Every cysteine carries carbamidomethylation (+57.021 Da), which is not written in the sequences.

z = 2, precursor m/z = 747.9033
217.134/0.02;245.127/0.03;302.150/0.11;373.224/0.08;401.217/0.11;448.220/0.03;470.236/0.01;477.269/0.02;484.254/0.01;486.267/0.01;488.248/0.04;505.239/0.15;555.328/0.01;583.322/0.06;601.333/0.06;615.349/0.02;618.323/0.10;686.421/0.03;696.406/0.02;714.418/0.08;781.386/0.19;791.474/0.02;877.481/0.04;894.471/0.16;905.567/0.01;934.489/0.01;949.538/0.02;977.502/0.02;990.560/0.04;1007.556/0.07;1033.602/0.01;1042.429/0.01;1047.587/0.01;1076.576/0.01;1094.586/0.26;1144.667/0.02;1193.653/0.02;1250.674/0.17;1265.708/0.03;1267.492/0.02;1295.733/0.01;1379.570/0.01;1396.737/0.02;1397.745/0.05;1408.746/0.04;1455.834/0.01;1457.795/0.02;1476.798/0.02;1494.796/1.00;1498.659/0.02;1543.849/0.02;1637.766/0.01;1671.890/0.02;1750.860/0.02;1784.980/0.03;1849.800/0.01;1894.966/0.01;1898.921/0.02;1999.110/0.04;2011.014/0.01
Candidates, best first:
1. PFGVSLLYIGWDK (confidence 99%)
Modifications: none
Monoisotopic mass: 1493.7919 Da
Explained intensity: 83%
Source protein: Proteasome subunit alpha type-4 (Psma4, Q9R1P0)
Organism: Mus musculus
Observed mass: 1493.792 Da
Assignments:
a2: 217.13
b2: 245.13
b3: 302.15
a4: 373.22
b4: 401.22
y3: 448.22
b5-H2O: 470.24
internal SLLY: 477.27
b5: 488.25
y4: 505.24
b6-H2O: 583.32
b6: 601.33
y5: 618.32
a7: 686.42
b7-H2O: 696.41
b7: 714.42
y6: 781.39
b8: 877.48
y7: 894.47
b9: 990.56
y8: 1007.56
b10: 1047.59
y9-H2O: 1076.58
y9: 1094.59
y10: 1193.65
y11: 1250.67
y12: 1397.75
prec: 1494.80

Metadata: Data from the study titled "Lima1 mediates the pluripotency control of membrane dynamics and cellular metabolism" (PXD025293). Organism(s): Mus musculus. The sample: treatment: proximity-dependent biotinylation of Lima1 interactors; extract: anti-biotin antibody enrichment of biotinylated peptides. Peptides were generated by digestion with trypsin. Spectra from timsTOF Pro. Charge deconvolution was applied to those fragments whose charge was readable.